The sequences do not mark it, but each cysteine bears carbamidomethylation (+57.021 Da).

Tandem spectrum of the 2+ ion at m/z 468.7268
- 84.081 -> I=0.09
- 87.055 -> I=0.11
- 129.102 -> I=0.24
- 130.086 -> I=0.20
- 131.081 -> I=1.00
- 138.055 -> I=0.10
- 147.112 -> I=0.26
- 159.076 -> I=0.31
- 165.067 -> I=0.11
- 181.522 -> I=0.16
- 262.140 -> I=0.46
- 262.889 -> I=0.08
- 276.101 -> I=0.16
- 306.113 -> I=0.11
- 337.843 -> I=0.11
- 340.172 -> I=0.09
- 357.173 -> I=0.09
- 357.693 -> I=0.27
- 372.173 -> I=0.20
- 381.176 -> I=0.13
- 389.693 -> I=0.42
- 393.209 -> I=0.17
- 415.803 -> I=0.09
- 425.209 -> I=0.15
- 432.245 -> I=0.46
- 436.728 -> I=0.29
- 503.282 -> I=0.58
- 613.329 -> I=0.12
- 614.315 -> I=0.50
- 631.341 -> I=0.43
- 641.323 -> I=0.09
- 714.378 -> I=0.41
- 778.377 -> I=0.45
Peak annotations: 147.112 y1, 262.140 y2, 432.245 y4, 503.282 y5, 631.341 y6, 778.377 y7, 389.693 y7(2+), 425.209 y8(2+), 159.076 b2, 306.113 b3, 129.102 y1-H2O, 130.086 y1-NH3, 613.329 y6-H2O, 614.315 y6-NH3, 714.378 y7-CH4SO, 357.693 y7-CH4SO(2+), 381.176 y7-NH3(2+), 393.209 y8-CH4SO(2+), 131.081 a2, 436.728 p-CH4SO(2+), 276.101 internal-M(ox)Q, 84.081 immonium K-NH3
Top candidate: SAM(ox)QAGIDK (confidence 99%)
Mods: oxidation on M3
Molecular formula: C37H65N11O15S
Calculated monoisotopic mass: 935.4382 Da
Share of listed intensity explained: 85%
Bond coverage: 7 of 8
Precursor neutral mass: 935.439 Da
Stretches of unproven order: G6-I7

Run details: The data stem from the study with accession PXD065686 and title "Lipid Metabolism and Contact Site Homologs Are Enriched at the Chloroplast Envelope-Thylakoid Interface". Source species: Lathyrus oleraceus. Experimental condition: material: chloroplast membrane fraction; extract: sucrose gradient membrane fraction, in-gel tryptic digest. Digestion of the proteins employed trypsin. What were the spectra measured on? Orbitrap Eclipse.